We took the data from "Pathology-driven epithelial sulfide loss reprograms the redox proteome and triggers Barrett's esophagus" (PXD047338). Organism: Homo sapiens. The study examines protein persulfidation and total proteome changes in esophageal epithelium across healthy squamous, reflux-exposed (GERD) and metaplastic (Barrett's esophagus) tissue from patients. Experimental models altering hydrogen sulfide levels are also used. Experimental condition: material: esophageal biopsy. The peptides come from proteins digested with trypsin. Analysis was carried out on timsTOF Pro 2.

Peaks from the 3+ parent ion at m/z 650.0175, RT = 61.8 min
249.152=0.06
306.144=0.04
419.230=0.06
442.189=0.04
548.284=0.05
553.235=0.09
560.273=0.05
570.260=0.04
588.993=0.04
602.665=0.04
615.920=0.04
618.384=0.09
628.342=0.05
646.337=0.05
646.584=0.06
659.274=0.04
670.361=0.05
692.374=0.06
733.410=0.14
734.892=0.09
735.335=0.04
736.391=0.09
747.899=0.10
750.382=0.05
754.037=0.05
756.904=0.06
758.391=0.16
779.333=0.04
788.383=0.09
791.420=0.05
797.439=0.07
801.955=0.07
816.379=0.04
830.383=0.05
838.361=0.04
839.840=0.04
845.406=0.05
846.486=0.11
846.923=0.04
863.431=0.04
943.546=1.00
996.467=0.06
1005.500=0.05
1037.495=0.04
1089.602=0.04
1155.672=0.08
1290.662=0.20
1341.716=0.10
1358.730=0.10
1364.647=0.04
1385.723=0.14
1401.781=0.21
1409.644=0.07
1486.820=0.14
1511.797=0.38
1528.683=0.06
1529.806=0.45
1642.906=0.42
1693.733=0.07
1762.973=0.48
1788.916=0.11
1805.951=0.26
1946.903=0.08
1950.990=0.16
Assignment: AAYLQETGK(carb)PLDETLKK
Assignment confidence: 0.85
PTMs: carbamylation on K9 | Molecular formula: C86H142N22O29 | Mass error: -0.3 ppm | Explained intensity: 49% | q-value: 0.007 | From protein: Annexin A1 (ANXA1, P04083) | Position in protein: 82-98 | Protein's organism: Homo sapiens
Peak identities: 618.384 = y5, 733.410 = y6, 846.486 = y7, 943.546 = y8, 1401.781 = y12, 1529.806 = y13, 1642.906 = y14, 1805.951 = y15, 306.144 = b3, 419.230 = b4, 1005.500 = b9, 628.342 = y11-NH3^2+, 692.374 = y12-H2O^2+, 1511.797 = y13-H2O, 756.904 = y13-NH3^2+, 1788.916 = y15-NH3, 816.379 = b8-H2O